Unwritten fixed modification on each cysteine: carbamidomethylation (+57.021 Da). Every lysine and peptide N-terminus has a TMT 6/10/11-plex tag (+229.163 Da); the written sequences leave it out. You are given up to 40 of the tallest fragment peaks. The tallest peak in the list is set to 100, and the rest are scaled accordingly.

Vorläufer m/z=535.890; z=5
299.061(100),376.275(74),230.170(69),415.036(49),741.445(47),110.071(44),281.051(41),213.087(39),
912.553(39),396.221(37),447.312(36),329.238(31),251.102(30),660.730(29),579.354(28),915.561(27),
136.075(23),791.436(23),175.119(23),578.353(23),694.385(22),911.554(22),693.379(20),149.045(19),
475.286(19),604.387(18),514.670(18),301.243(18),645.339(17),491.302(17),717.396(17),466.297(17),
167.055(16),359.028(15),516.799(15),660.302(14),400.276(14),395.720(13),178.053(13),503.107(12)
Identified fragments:
376.275  y1
516.799  b5++
693.379  b8++
110.071  H immonium
230.170  whole tag
Proposed peptides:
- KCPSTHSEELRDCIQK	60%
- none of these	40%
Measured neutral mass: 2674.414 Da

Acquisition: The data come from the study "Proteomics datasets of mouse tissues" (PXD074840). The analysed material came from Mus musculus. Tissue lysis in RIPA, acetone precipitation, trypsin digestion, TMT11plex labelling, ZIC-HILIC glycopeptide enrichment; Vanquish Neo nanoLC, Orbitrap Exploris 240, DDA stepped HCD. The sample: strain: C57BL/6N; sex: male and female mixed in TMT set. Digestion of the proteins employed trypsin. The mass spectrometer used was Orbitrap Exploris 240, with HCD as the fragmentation method.